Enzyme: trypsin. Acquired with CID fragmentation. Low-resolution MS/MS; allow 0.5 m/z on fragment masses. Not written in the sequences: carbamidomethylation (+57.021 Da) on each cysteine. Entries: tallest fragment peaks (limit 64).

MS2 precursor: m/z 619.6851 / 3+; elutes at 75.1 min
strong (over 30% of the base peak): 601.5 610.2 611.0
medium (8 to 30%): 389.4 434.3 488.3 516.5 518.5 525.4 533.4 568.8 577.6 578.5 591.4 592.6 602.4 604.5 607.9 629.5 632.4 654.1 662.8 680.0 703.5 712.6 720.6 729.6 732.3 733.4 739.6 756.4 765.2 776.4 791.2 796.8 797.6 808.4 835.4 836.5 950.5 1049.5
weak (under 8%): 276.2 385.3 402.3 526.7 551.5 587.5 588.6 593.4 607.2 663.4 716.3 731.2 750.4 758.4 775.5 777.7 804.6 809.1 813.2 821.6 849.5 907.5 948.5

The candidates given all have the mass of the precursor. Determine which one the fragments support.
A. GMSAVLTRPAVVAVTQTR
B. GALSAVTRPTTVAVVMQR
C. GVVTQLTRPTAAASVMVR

Best fit: B

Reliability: 99%
Ion assignments:
y3 434.3
y4 533.4
y5 632.4
y6 703.5
y10²⁺ 551.5
y11²⁺ 629.5
y12²⁺ 680.0
y13²⁺ 729.6
y14²⁺ 765.2
y15²⁺ 808.4
b8 756.4
b15²⁺ 712.6
b13-H2O²⁺ 604.5
b14-H2O²⁺ 654.1